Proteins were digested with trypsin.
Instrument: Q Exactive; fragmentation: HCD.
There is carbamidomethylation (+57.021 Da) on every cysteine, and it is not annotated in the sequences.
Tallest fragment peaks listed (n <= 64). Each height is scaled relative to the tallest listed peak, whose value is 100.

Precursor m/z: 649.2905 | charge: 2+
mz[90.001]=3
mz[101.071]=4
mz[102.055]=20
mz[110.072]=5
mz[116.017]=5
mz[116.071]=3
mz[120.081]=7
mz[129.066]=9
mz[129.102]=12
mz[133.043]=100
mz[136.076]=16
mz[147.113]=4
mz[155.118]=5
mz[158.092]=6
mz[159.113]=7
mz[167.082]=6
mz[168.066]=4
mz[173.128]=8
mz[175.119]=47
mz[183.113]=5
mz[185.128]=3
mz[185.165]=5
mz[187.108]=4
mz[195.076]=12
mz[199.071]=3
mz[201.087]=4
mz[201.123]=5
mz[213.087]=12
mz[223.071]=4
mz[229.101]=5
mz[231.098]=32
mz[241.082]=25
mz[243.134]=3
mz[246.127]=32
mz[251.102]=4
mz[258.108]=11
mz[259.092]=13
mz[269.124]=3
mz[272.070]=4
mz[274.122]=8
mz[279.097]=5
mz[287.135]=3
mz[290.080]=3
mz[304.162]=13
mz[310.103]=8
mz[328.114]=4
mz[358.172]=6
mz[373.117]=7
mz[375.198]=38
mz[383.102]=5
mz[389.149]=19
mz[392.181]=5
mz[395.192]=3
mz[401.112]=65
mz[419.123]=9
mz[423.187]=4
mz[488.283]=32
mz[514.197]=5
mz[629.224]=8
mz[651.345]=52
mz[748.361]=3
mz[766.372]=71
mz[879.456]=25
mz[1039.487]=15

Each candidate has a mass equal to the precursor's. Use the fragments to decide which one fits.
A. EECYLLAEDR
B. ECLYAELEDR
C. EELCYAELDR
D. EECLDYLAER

EECLDYLAER, listed as D. Count of matched b and y ions: 5 for A, 2 for B, 4 for C and 10 for D.

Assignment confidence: very high
Peak assignments:
175.119,y1
304.162,y2
375.198,y3
488.283,y4
651.345,y5
766.372,y6
879.456,y7
1039.487,y8
259.092,b2
419.123,b3
158.092,y1-NH3
287.135,y2-NH3
358.172,y3-NH3
748.361,y6-H2O
241.082,b2-H2O
401.112,b3-H2O
514.197,b4-H2O
629.224,b5-H2O
102.055,a1
231.098,a2
185.128,internal-LA
201.087,internal-AE
246.127,internal-CL-CO
251.102,internal-DY-CO
272.070,internal-EC-H2O
274.122,internal-CL
279.097,internal-DY
290.080,internal-EC
389.149,internal-CLD
392.181,internal-LDY
133.043,Imm-C(cam)
136.076,Imm-Y